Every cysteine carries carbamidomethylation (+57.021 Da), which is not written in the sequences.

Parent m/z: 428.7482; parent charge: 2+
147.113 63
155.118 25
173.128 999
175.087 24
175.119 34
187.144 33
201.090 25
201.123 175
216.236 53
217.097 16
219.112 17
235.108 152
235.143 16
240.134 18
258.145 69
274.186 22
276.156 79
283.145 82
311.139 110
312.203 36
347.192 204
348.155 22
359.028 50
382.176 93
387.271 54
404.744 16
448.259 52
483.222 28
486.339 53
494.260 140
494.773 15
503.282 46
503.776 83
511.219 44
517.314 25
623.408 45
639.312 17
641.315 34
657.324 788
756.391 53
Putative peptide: EPLGATIR
Certainty: 0.90
PTMs: none
Molecular formula: C37H65N11O12
Precursor error: +0.5 ppm
Bond coverage: 2 of 7
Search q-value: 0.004
From protein: MAGUK p55 subfamily member 3 (MPP3, E1BGZ5)
Order not shown by the fragments: E1-L3, G4-I7
Explained peaks: 175.119 -> y1, 517.314 -> y5
Another precursor seems to contribute: TVYFAEK, charge 2, m/z 429.22; its peaks: 147.113 -> y1, 201.123 -> b2, 276.156 -> y2, 347.192 -> y3, 494.260 -> y4, 657.324 -> y5, 756.391 -> y6

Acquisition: The material is from Bos taurus. Sample conditions: material: hypothalamic arcuate nucleus. Proteolysis was carried out with trypsin. Spectra were acquired by HCD fragmentation; the instrument was Q Exactive HF.